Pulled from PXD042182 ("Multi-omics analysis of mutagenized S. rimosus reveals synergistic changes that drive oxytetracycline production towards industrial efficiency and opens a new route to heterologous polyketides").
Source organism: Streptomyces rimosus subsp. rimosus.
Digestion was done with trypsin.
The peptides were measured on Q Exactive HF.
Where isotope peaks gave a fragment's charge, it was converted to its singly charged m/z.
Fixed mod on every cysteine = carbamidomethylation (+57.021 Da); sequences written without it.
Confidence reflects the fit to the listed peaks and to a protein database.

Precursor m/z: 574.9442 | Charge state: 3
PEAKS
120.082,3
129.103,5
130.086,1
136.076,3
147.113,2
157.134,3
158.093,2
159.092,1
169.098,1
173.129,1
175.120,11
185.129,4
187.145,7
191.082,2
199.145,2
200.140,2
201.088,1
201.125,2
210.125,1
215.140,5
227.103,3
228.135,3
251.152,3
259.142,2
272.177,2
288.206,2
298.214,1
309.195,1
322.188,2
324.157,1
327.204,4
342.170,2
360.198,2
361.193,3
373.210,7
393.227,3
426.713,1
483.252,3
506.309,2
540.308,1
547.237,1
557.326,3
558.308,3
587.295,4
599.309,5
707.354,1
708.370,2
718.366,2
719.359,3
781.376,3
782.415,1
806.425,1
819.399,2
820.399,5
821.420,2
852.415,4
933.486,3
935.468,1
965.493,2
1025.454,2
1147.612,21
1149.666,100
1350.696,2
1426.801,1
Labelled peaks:
y1 +K 147.113
y3 +PE 373.210
y5 +PE 599.309
b2 +HL 251.152
b3 +A 322.188
b4 +A 393.227
b5 +L 506.309
b7 +SD 708.370
b10 +SDD 1025.454
y1-H2O 129.103
y1-NH3 130.086
Leading candidate: HLAALSDSDDVPEPEK
Reliability: 90%
PTMs: none; Formula: C73H115N19O29; Backbone bonds with an ion: 9 of 15; Organism: Streptomyces rimosus; Order not fixed by the main ion series: H1-L2, S6-D7, S8-D10, P12-E13, P14-E15